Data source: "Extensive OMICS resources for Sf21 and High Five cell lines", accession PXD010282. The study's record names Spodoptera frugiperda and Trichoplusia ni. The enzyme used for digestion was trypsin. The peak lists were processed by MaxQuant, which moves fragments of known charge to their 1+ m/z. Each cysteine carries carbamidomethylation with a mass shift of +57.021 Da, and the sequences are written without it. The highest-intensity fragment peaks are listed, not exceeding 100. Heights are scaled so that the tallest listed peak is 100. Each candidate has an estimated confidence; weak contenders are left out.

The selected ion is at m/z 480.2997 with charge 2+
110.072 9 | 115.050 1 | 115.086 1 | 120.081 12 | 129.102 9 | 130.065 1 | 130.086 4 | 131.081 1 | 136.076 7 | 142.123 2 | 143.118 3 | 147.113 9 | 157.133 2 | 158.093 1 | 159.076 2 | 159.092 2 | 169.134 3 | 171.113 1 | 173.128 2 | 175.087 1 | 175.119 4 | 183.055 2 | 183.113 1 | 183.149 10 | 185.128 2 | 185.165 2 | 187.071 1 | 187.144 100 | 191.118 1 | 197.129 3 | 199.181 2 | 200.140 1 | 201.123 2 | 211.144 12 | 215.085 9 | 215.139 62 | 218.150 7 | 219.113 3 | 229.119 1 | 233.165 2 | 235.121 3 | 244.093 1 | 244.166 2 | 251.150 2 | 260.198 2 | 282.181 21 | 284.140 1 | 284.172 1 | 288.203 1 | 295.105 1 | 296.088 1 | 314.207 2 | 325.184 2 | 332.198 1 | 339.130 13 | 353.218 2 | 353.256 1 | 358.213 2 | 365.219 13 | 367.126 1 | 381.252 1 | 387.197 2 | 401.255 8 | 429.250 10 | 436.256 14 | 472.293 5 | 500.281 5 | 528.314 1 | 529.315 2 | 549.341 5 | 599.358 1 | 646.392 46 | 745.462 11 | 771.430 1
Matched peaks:
  147.113 y1
  218.150 y2
  365.219 y3
  436.256 y4
  549.341 y5
  646.392 y6
  745.462 y7
  215.139 b2
  314.207 b3
  129.102 y1-H2O
  130.086 y1-NH3
  200.140 y2-H2O
  201.123 y2-NH3
  197.129 b2-H2O
  187.144 a2
  157.133 internal LA-CO
  183.149 internal PL-CO
  185.128 internal LA
  191.118 internal AF-CO
  211.144 internal PL
  219.113 internal AF
  282.181 internal PLA
  332.198 internal LAF
  381.252 internal VPLA
  429.250 internal PLAF
  120.081 imm(F)
Hits:
#1 TLVPLAFAK, 99%
Modified residues: none; Elemental formula: C47H78N10O11; Theoretical neutral mass: 958.5852 Da; Mass error: -0.3 ppm; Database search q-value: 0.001; Precursor neutral mass: 958.585 Da; Residues whose order the peaks leave open: T1-L2